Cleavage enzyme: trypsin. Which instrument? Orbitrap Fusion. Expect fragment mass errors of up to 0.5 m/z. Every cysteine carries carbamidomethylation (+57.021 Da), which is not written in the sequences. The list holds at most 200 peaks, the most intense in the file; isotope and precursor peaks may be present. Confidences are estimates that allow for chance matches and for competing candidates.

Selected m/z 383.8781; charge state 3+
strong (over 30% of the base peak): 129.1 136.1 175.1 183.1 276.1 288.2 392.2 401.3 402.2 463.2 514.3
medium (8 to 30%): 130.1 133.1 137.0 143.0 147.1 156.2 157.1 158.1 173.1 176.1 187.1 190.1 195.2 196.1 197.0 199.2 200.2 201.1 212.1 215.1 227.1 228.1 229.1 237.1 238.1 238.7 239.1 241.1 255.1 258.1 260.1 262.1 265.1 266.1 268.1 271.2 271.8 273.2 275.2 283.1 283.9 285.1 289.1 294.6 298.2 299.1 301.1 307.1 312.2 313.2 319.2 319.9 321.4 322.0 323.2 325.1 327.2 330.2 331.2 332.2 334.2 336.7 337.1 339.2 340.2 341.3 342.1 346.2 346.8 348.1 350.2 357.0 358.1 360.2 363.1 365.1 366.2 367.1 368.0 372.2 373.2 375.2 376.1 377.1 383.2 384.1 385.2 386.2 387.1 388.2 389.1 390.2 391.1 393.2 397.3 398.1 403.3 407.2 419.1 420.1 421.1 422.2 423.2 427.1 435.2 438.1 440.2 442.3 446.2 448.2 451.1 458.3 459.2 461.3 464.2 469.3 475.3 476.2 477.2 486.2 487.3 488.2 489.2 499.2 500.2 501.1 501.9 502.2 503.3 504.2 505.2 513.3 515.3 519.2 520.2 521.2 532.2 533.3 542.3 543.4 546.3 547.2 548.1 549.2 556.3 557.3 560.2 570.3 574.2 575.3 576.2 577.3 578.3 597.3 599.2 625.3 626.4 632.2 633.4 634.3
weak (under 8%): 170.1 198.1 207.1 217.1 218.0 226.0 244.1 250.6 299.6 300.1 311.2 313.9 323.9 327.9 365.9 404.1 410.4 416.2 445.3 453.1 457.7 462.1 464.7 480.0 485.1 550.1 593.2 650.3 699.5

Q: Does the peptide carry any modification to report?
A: None.

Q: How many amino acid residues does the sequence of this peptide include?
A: The peptide is 10 residues long.

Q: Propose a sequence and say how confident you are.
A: KFNIAIAGCR, 99%

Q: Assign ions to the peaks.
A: 175.1 (y1+) | 392.2 (y3+) | 463.2 (y4+) | 276.1 (b2+) | 390.2 (b3+) | 503.3 (b4+) | 288.2 (b5++) | 393.2 (y3+ 13C) | 464.2 (y4+ 13C)

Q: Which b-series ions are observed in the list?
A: b2, b3, b4 and b5.

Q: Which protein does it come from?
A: Assimilatory nitrite reductase (Ferredoxin) (Tery_1068, Q116Y7), residues 183 to 192.

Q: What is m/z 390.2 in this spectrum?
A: The m/z 390.2 peak is b3+, meaning the first 3 residues (KFN), charge 1+.

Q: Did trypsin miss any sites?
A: 1 missed, following K1.